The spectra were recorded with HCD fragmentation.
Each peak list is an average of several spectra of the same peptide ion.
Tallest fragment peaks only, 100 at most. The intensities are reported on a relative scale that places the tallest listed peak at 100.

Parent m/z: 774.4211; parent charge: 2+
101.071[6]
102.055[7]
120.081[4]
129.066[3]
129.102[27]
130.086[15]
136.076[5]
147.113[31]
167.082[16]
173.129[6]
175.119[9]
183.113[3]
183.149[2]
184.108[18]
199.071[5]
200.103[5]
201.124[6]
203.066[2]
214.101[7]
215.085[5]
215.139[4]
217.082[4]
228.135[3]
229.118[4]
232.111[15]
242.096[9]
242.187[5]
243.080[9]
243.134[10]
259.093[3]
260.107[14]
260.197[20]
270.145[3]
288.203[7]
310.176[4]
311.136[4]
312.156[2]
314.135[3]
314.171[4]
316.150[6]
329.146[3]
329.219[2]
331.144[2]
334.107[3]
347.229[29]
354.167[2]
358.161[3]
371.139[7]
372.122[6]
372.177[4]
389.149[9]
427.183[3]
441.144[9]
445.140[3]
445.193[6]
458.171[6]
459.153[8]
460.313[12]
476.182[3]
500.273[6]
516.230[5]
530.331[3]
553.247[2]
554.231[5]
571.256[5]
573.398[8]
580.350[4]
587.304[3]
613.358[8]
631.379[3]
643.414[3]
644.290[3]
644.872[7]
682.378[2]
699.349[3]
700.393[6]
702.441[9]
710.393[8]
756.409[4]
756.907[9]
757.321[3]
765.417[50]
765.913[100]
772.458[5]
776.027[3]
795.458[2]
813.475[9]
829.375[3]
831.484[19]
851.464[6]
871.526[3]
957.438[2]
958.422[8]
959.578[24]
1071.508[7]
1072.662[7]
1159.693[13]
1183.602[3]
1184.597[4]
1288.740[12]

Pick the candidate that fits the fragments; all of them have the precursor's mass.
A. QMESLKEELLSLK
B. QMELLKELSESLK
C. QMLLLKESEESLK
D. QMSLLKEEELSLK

Option: A; peptide: QMESLKEELLSLK.

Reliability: 99%
Explained peaks: 101.07 (a1), 102.06 (immonium E), 129.10 (y1-H2O), 130.09 (y1-NH3), 147.11 (y1), 173.13 (internal-SL-CO), 183.11 (internal-SL-H2O), 199.07 (internal-ES-H2O), 201.12 (internal-SL), 215.14 (internal-EL-CO), 217.08 (internal-ES), 232.11 (a2), 242.10 (b2-H2O), 242.19 (y2-H2O), 243.08 (b2-NH3), 243.13 (internal-EL), 259.09 (internal-EE), 260.11 (b2), 260.20 (y2), 329.22 (y3-H2O), 347.23 (y3), 354.17 (internal-EEL-H2O), 371.14 (b3-H2O), 372.12 (b3-NH3), 372.18 (internal-EEL), 389.15 (b3), 458.17 (b4-H2O), 459.15 (b4-NH3), 460.31 (y4), 476.18 (b4), 500.27 (internal-LKEE), 571.26 (b5-H2O), 573.40 (y5), 580.35 (y10++), 644.87 (y11++), 699.35 (b6-H2O), 702.44 (y6), 710.39 (y12++), 765.42 (p-H2O++), 765.91 (p-NH3++), 813.48 (y7-H2O), 829.38 (b7-NH3), 831.48 (y7), 957.44 (b8-H2O), 958.42 (b8-NH3), 959.58 (y8), 1071.51 (b9-NH3), 1072.66 (y9), 1159.69 (y10), 1183.60 (b10-H2O), 1184.60 (b10-NH3), 1288.74 (y11)